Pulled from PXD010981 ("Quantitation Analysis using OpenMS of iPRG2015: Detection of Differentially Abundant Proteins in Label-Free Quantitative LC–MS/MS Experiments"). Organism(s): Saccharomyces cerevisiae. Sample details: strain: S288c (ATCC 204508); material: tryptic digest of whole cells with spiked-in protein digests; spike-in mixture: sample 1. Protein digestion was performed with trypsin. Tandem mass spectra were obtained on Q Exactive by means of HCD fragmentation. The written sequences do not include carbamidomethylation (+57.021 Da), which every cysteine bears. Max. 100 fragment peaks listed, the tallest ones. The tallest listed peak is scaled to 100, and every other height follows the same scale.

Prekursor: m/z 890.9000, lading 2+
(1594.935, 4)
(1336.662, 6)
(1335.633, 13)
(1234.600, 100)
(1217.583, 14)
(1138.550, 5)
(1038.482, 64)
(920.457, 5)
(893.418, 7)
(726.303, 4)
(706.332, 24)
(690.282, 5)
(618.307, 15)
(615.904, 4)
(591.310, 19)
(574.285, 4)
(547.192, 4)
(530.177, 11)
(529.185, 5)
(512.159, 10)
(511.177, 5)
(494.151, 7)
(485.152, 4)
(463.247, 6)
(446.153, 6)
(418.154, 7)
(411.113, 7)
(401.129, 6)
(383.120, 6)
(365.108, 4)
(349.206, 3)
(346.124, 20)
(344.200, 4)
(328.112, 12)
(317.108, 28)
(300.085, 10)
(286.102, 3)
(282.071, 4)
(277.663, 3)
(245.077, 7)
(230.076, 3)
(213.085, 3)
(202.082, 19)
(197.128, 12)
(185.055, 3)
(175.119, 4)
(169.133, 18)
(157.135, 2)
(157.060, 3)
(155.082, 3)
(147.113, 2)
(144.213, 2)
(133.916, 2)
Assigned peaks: 147.113 = y1+, 169.133 = internal PV-CO, 185.055 = b2-NH3+, 197.128 = internal PV, 202.082 = b2+, 230.076 = internal ND, 245.077 = internal DE, 300.085 = b3-NH3+, 317.108 = b3+, 328.112 = internal DET-H2O, 346.124 = internal DET, 349.206 = y3+, 418.154 = a4+, 446.153 = b4+, 463.247 = y4+, 529.185 = b5-H2O+, 530.177 = b5-NH3+, 547.192 = b5+, 574.285 = y5-NH3+, 591.310 = y5+, 706.332 = y6+, 726.303 = b7-NH3+, 1038.482 = y9+, 1217.583 = y11-NH3+, 1234.600 = y11+, 1335.633 = y12+
Best candidate: SNDETPVFGQDQNTTK
Est. probability: 0.99
Calculated monoisotopic mass: 1779.7911 Da
Matched intensity: 76%
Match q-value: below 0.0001
Protein match: Protein transport protein YOS1 (YOS1, Q3E834)
Observed mass: 1779.785 Da
Order taken from the database: S1-N2, P6-V7, F8-Q10